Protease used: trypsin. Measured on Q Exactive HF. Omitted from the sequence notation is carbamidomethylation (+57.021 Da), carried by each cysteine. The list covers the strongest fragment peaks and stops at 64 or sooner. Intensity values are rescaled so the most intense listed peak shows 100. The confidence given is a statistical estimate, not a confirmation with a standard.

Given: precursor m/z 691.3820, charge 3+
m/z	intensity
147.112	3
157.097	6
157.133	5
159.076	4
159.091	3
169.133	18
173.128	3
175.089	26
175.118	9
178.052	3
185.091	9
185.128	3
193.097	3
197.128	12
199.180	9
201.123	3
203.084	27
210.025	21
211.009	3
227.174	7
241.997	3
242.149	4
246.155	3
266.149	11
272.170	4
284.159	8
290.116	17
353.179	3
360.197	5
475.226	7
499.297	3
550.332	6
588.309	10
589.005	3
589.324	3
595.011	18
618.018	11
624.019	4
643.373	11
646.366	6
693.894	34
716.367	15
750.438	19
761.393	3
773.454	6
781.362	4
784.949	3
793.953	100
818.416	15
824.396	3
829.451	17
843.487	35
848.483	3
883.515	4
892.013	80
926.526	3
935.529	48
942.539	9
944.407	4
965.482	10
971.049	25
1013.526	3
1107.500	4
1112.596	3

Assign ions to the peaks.
175.118 = y1 +R, 773.454 = y7, 550.332 = y10^2+ +AVR, 643.373 = y11^2+ +W, 693.894 = y12^2+ +T, 750.438 = y13^2+ +I, 793.953 = y14^2+ +S, 843.487 = y15^2+ +V, 892.013 = y16^2+ +P, 595.011 = y16^3+, 935.529 = y17^2+ +S, 624.019 = y17^3+, 971.049 = y18^2+ +A, 203.084 = b2 +MA, 290.116 = b3 +S, 784.949 = y14-18^2+, 926.526 = y17-18^2+, 175.089 = a2, 157.097 = internal SP-28, 159.076 = internal AS, 169.133 = internal PV-28, 173.128 = internal SI-28, 185.091 = internal SP, 197.128 = internal PV, 201.123 = internal SI, 266.149 = internal SPV-18, 284.159 = internal SPV, 159.091 = Imm-W

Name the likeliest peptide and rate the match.
MASPVSITWAVRPLTLSSR, secure, 99%
Further peaks fit a co-eluting peptide: ICHQIEYYFGDFNLPR, 3+, precursor 691.33. Ions: 272.170 = y2, 499.297 = y4, 646.366 = y5, 761.393 = y6, 781.362 = b6, 818.416 = y7, 965.482 = y8